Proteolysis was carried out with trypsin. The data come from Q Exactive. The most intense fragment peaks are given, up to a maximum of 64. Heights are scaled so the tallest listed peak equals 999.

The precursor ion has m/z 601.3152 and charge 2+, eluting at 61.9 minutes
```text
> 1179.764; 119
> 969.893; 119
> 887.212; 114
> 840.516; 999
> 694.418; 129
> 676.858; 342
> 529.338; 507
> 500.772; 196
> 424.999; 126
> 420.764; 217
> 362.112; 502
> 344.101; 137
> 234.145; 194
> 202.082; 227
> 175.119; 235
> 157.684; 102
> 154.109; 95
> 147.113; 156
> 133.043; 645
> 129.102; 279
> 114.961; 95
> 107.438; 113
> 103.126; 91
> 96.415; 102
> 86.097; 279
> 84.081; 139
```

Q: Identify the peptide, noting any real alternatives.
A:
* NSC[+57.0215]PLTPVVSK	very strong

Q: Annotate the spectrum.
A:
84.08 → imm K-NH3
86.10 → imm L/I
129.10 → y1-H2O
133.04 → imm C(cam)
147.11 → y1
202.08 → b2
234.15 → y2
344.10 → b3-H2O
362.11 → b3
420.76 → y8++
500.77 → y9++
529.34 → y5
840.52 → y8

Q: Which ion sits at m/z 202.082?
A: Assignment for m/z 202.082: b2, i.e. the first 2 residues (NS), charge 1+.

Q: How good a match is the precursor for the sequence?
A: The deviation from the calculated m/z of 601.3159 is -1.2 ppm.

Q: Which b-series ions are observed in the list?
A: b2 and b3.

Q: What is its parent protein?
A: rRNA methyltransferase 1, mitochondrial (MRM1, Q6IN84, Homo sapiens), residues 180 to 190; number of other genes with the same peptide: 1.